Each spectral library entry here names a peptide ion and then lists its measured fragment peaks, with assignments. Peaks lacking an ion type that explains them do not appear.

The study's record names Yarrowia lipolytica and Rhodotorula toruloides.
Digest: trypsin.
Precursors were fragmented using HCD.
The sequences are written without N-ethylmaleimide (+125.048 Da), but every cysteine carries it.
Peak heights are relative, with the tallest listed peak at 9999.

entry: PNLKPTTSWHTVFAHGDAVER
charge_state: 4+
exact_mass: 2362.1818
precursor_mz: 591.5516
- 110.070 ... 7773 [Imm-H]
- 159.091 ... 2031 [Imm-W]
- 175.118 ... 2185 [y(1)]
- 212.102 ... 8039 [b(2)]
- 242.184 ... 1364 [LK internal]
- 325.186 ... 3546 [b(3)]
- 392.190 ... 3480 [y(7)²⁺]
- 446.891 ... 2447 [y(12)³⁺]
- 474.266 ... 3698 [y(4)]
- 501.242 ... 1626 [y(9)²⁺]
- 567.289 ... 1177 [y(20)⁴⁺]
- 587.050 ... 4276 [p-H2O⁴⁺]
- 587.299 ... 2676 [p-NH3⁴⁺]
- 589.292 ... 1805 [y(5)]
- 601.302 ... 3756 [y(11)²⁺]
- 637.643 ... 6826 [y(17)³⁺]
- 646.315 ... 9999 [y(6)]
- 660.826 ... 1880 [y(12)-H2O²⁺]
- 669.830 ... 3668 [y(12)²⁺]
- 680.340 ... 1547 [y(18)³⁺]
- 681.853 ... 1023 [b(12)²⁺]
- 762.865 ... 1027 [y(13)²⁺]
- 783.376 ... 2849 [y(7)]
- 790.910 ... 2714 [b(14)²⁺]
- 806.384 ... 1076 [y(14)²⁺]
- 854.410 ... 2361 [y(8)]
- 856.913 ... 2340 [y(15)²⁺]
- 907.433 ... 1909 [y(16)²⁺]
- 946.956 ... 1159 [y(17)-H2O²⁺]
- 955.958 ... 5937 [y(17)²⁺]
- 1001.479 ... 3037 [y(9)]
- 1100.549 ... 1338 [y(10)]
- 1201.595 ... 2095 [y(11)]
Conf.: 99%

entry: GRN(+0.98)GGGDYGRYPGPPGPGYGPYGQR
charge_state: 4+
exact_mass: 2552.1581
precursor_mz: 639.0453
- 136.074 ... 1636 [Imm-Y]
- 155.080 ... 440 [PG internal]
- 175.117 ... 272 [y(1)]
- 310.660 ... 1127 [y(5)²⁺]
- 329.155 ... 1031 [b(3)]
- 339.171 ... 482 [y(6)²⁺]
- 360.198 ... 602 [y(3)]
- 496.220 ... 603 [b(10)²⁺]
- 497.740 ... 2261 [y(9)²⁺]
- 520.567 ... 252 [b(16)³⁺]
- 523.261 ... 683 [y(4)]
- 574.782 ... 282 [y(11)²⁺]
- 577.752 ... 968 [b(11)²⁺]
- 615.248 ... 818 [b(7)]
- 620.313 ... 2517 [y(5)]
- 623.305 ... 568 [y(12)²⁺]
- 634.542 ... 1977 [p-H2O⁴⁺]
- 634.793 ... 1188 [p-NH3⁴⁺]
- 654.788 ... 9999 [b(13)²⁺]
- 677.335 ... 3396 [y(6)]
- 703.315 ... 969 [b(14)²⁺]
- 780.352 ... 8276 [b(16)²⁺]
- 840.396 ... 1027 [y(7)]
- 857.388 ... 4257 [b(18)²⁺]
- 897.418 ... 1655 [y(8)]
- 938.922 ... 926 [b(19)²⁺]
- 967.431 ... 1105 [b(20)²⁺]
- 994.471 ... 1157 [y(9)]
- 1051.493 ... 1248 [y(10)]
- 1148.546 ... 1772 [y(11)]
Conf.: 95%

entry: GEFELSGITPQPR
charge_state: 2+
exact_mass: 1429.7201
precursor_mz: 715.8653
- 120.080 ... 2529 [Imm-F]
- 159.075 ... 319 [a(2)]
- 187.070 ... 1088 [b(2)]
- 226.117 ... 236 [PQ internal]
- 249.122 ... 527 [EF-CO internal]
- 272.170 ... 1012 [y(2)]
- 277.117 ... 2666 [EF internal]
- 334.138 ... 1420 [b(3)]
- 390.201 ... 725 [FEL internal]
- 435.185 ... 503 [a(4)]
- 463.181 ... 1196 [b(4)]
- 480.255 ... 274 [y(4)-NH3]
- 497.281 ... 3437 [y(4)]
- 548.271 ... 420 [a(5)]
- 576.265 ... 437 [b(5)]
- 598.329 ... 4655 [y(5)]
- 663.296 ... 346 [b(6)]
- 702.306 ... 292 [b(7)-H2O]
- 711.413 ... 1462 [y(6)]
- 720.322 ... 279 [b(7)]
- 768.434 ... 5424 [y(7)]
- 815.390 ... 300 [b(8)-H2O]
- 833.401 ... 291 [b(8)]
- 837.458 ... 311 [y(8)-H2O]
- 855.465 ... 9999 [y(8)]
- 916.431 ... 230 [b(9)-H2O]
- 934.445 ... 250 [b(9)]
- 950.533 ... 243 [y(9)-H2O]
- 968.549 ... 4641 [y(9)]
- 1079.585 ... 283 [y(10)-H2O]
- 1097.590 ... 1412 [y(10)]
- 1244.657 ... 400 [y(11)]
Conf.: 99%

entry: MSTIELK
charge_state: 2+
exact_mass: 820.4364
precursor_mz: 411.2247
- 129.102 ... 3359 [y(1)-H2O]
- 130.086 ... 1975 [y(1)-NH3]
- 147.113 ... 4379 [y(1)]
- 191.085 ... 2763 [a(2)]
- 219.081 ... 1328 [b(2)]
- 260.197 ... 3547 [y(2)]
- 371.233 ... 1180 [y(3)-H2O]
- 389.241 ... 1478 [y(3)]
- 431.214 ... 1050 [STIE internal]
- 502.328 ... 1511 [y(4)]
- 603.375 ... 4880 [y(5)]
- 690.406 ... 9999 [y(6)]
Conf.: 99%